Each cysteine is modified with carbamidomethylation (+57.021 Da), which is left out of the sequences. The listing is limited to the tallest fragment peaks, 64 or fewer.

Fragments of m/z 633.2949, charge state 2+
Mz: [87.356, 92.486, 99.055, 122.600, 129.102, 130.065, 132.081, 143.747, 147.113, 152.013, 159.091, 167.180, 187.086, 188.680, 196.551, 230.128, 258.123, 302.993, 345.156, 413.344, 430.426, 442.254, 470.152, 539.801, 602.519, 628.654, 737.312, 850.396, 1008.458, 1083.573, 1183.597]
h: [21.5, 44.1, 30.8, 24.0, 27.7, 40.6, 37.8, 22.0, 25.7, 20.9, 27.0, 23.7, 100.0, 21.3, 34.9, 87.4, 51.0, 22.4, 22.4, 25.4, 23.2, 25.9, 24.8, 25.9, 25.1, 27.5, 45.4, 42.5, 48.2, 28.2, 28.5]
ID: AWSALCTEAEK (99%)
Theoretical neutral mass: 1264.5758 Da
Protein match: Protein kinase C and casein kinase substrate in neurons 2 (PACSIN2, A0A671VY08)
Organism: Sparus aurata
Fragment annotation: y1-18 (129.102), y1 (147.113), W immonium (159.091), a2 (230.128), b2 (258.123), b3 (345.156), y6 (737.312), y7 (850.396), y9 (1008.458)

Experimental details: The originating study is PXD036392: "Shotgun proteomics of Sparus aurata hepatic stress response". Source species: Sparus aurata. Experimental condition: material: liver; trial: net handling; time: 45 days. The proteins underwent trypsin digestion. Instrument used: Q Exactive.